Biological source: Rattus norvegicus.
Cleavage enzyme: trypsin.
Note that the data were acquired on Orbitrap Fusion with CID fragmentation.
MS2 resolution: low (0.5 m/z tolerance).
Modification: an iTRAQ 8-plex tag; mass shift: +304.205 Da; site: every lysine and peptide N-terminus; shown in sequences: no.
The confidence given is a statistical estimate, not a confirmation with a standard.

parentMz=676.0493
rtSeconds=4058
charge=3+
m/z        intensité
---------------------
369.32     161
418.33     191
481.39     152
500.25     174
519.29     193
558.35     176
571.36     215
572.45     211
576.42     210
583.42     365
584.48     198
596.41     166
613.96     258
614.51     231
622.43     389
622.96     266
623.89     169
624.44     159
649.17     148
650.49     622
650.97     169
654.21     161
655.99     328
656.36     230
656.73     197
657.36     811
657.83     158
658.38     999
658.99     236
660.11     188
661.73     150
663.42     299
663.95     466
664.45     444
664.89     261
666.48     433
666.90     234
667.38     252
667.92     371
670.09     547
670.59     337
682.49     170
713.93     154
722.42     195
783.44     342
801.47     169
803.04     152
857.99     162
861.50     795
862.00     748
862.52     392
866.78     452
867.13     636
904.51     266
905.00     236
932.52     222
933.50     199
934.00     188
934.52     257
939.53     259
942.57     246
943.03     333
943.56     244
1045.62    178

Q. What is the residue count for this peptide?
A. Its length is 13 residues.

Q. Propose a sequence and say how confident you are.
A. KGSSFQTVSALHR
Assignment confidence: 98%

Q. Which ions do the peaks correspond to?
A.
- y5, 583.42
- y6, 682.49
- y7, 783.44
- b1++, 369.32
- b5++, 558.35
- b6++, 622.43
- b8++, 722.42
- b10++, 801.47
- b11++, 857.99
- precursor-H2O+++, 670.09

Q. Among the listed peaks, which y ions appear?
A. y5, y6 and y7.

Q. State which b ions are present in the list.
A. b1, b5, b6, b8, b10 and b11.